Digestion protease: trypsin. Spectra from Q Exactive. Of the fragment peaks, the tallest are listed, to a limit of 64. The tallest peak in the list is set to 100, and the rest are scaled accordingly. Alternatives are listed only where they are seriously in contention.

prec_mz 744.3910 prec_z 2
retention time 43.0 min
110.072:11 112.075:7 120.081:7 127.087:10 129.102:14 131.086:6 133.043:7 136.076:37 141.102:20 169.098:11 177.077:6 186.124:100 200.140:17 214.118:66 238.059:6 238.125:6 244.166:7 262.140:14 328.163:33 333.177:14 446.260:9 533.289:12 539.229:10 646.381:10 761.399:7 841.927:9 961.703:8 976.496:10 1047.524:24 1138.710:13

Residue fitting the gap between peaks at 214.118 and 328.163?
Observed difference: 114.045. Matching residue: asparagine (N). Residue mass: 114.043.

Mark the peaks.
262.140 is y2 +DK, 333.177 is y3 +A, 446.260 is y4 +I, 533.289 is y5 +S, 646.381 is y6 +L, 761.399 is y7 +D, 976.496 is y9 +TN, 1047.524 is y10 +A, 214.118 is b2 +NV, 328.163 is b3 +N, 129.102 is y1-H2O, 186.124 is a2

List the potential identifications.
NVNLATNDLSIADK (very high)

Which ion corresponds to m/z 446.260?
m/z 446.260 is labelled y4, which refers to the last 4 residues (IADK), charge 1+.

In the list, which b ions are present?
b2 and b3.